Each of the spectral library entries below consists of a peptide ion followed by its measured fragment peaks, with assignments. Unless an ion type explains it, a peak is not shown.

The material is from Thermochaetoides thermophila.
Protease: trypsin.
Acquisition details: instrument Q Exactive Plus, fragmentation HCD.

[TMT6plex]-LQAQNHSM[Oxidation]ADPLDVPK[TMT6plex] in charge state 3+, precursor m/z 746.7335
* 110.071(250) imm H
* 230.170(567) intact tag
* 326.170(106) internal DPL
* 376.275(237) y1
* 461.258(166) b6 2+
* 471.312(77) b2
* 473.328(999) y2
* 495.770(109) b7-H2O 2+
* 504.774(304) b7 2+
* 569.283(103) b8-H2O 2+
* 572.397(310) y3
* 662.816(107) b10-NH3 2+
* 670.405(160) b4
* 671.323(544) b10 2+
* 687.424(215) y4
* 725.402(126) parent-CH4SO 3+
* 784.451(296) b5
* 897.560(695) y6
* 921.504(119) b6
* 1012.577(104) y7
* 1341.631(91) b10
Match probability: 99%

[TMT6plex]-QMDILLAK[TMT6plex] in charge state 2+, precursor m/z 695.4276
* 230.169(797) intact tag
* 330.233(148) a1
* 358.227(406) b1
* 376.274(504) y1
* 447.311(414) y2
* 461.272(40) a2
* 489.269(145) b2
* 560.396(350) y3
* 604.295(999) b3
* 673.480(358) y4
* 686.426(93) parent-H2O 2+
* 686.918(176) parent-NH3 2+
* 689.389(50) a4
* 717.378(432) b4
* 786.563(529) y5
* 802.469(45) a5
* 830.463(528) b5
* 901.591(196) y6
* 915.551(43) a6
* 943.547(346) b6
* 1014.583(224) b7
* 1032.631(372) y7
Match probability: 99%

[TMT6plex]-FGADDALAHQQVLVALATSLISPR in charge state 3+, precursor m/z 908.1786
* 110.071(394) imm H
* 120.081(66) imm F
* 175.119(51) y1
* 230.170(175) intact tag
* 255.145(51) y2-NH3
* 257.124(51) internal QQ
* 266.124(106) internal HQ
* 272.171(54) y2
* 359.203(72) y3
* 377.238(48) b1
* 564.287(270) b9 2+
* 620.322(113) b4
* 628.316(622) b10 2+
* 672.405(76) y6
* 683.835(76) b11-NH3 2+
* 692.345(933) b11 2+
* 733.367(43) b12-NH3 2+
* 735.349(287) b5
* 741.879(763) b12 2+
* 773.451(177) y7
* 789.905(59) b13-NH3 2+
* 798.421(398) b13 2+
* 806.387(290) b6
* 839.442(47) b14-NH3 2+
* 844.486(355) y8
* 847.956(206) b14 2+
* 867.002(47) y16 2+
* 883.472(191) b15 2+
* 891.478(60) a7
* 902.500(162) parent-NH3 3+
* 919.470(453) b7
* 940.017(51) b16 2+
* 957.572(394) y9
* 962.515(56) a8
* 990.508(999) b8
* 1028.608(700) y10
* 1127.559(141) b9
* 1127.676(554) y11
* 1240.761(592) y12
* 1339.827(330) y13
* 1467.887(277) y14
* 1595.953(75) y15
Match probability: 90%

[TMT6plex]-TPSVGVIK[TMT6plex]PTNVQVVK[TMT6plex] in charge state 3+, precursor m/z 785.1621
* 230.170(752) intact tag
* 303.222(272) a1
* 331.217(934) b1
* 376.275(448) y1
* 475.343(271) y2
* 515.302(74) b3
* 574.411(175) y3
* 586.375(52) a4
* 614.371(131) b4
* 620.904(756) b8 2+
* 671.393(92) b5
* 702.470(312) y4
* 719.953(81) b10 2+
* 735.973(222) y9 2+
* 776.977(224) b11 2+
* 779.161(296) parent-H2O 3+
* 779.494(512) parent-NH3 3+
* 792.512(151) y10 2+
* 801.538(136) y5
* 826.511(204) b12 2+
* 870.560(231) y12 2+
* 883.543(129) b7
* 890.538(236) b13 2+
* 915.582(101) y6
* 920.096(61) y13 2+
* 940.075(184) b14 2+
* 963.612(71) y14 2+
* 989.610(139) b15 2+
* 1003.626(68) y15-NH3 2+
* 1012.136(999) y15 2+
* 1016.634(53) y7
* 1113.682(593) y8
* 1240.808(53) b8
Match probability: 99%